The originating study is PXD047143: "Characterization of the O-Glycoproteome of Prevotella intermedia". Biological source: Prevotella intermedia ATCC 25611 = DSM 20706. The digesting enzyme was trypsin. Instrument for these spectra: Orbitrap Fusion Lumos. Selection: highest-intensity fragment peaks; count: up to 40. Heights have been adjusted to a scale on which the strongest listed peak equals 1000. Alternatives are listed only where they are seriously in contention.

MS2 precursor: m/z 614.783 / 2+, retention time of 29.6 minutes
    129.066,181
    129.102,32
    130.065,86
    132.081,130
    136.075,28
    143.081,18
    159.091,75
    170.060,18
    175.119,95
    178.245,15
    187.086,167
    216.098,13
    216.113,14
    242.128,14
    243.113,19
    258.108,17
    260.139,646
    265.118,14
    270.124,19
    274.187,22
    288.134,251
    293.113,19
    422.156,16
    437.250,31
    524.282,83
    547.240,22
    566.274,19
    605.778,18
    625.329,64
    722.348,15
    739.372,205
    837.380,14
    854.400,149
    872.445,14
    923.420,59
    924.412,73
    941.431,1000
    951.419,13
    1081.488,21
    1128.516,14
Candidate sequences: {"TWSDNTSYVR": "firm"}
Mods: none | Calculated mass: 1227.5520 Da | Bond coverage: 8 of 9 | Stretches of unproven order: T1-W2
Fragment annotation: 136.075 [imm(Y)], 159.091 [imm(W)], 175.119 [y1], 216.098 [int NT], 260.139 [a2], 270.124 [b2-H2O], 274.187 [y2], 288.134 [b2], 437.250 [y3], 524.282 [y4], 605.778 [prec-H2O++], 625.329 [y5], 722.348 [y6-NH3], 739.372 [y6], 837.380 [y7-NH3], 854.400 [y7], 923.420 [y8-H2O], 924.412 [y8-NH3], 941.431 [y8]